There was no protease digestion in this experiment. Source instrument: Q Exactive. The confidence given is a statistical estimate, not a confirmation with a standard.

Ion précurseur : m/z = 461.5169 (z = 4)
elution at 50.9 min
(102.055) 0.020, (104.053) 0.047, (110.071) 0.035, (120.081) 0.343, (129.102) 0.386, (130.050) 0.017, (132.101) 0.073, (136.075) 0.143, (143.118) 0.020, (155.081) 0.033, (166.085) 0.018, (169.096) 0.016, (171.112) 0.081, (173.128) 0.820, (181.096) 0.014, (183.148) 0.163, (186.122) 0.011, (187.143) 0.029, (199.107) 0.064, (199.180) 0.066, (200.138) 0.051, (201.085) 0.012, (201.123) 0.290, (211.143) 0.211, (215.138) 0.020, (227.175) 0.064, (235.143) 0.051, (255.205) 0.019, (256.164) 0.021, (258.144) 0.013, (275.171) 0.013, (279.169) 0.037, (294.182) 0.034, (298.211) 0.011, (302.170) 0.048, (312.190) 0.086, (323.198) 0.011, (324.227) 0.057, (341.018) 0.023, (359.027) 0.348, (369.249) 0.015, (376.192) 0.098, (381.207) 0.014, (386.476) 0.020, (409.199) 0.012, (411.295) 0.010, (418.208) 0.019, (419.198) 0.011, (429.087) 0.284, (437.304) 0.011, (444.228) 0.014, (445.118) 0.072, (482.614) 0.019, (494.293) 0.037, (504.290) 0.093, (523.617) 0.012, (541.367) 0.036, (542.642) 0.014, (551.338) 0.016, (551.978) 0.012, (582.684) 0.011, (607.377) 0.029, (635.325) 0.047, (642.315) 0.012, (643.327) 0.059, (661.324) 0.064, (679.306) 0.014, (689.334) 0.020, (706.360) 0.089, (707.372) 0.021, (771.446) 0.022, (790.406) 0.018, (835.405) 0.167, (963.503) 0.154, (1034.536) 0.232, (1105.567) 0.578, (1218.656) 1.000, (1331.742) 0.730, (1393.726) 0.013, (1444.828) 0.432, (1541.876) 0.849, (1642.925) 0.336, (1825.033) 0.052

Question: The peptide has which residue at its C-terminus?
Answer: Arginine, i.e. R.

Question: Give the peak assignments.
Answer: y3 +SNR 376.192, y4 +K 504.290, y5 +M 635.325, y6 +A 706.360, y7 +E 835.405, y7++ 418.208, y8 +K 963.503, y9 +A 1034.536, y10 +A 1105.567, y11 +L 1218.656, y12 +I 1331.742, y13 +L 1444.828, y14 +P 1541.876, y14++ 771.446, y15 +T 1642.925, b2 +SL 201.123, b3 +T 302.170, y6-NH3 689.334, y7-H2O++ 409.199, b4-H2O 381.207, b5-H2O 494.293, b6-H2O 607.377, a2 173.128, internal TP-CO 171.112, internal TP-H2O 181.096, internal PL-CO 183.148, internal LT-CO 187.143, internal TP 199.107, internal LI-CO 199.180, internal AK 200.138, internal EA 201.085, internal PL 211.143, internal LT 215.138, internal LI 227.175, internal LAA 256.164, internal KE 258.144, internal LTP-H2O 294.182, internal ILA 298.211, internal LTP 312.190, internal PLI 324.227, internal ILAA 369.249, internal LILA 411.295, Imm-E 102.055, Imm-M 104.053

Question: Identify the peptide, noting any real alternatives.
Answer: SLTPLILAAKEAMKSNR
Confidence in the match: very high, 99%

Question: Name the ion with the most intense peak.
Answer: The ion y11 accounts for m/z 1218.656: the last 11 residues (LAAKEAMKSNR), charge 1+.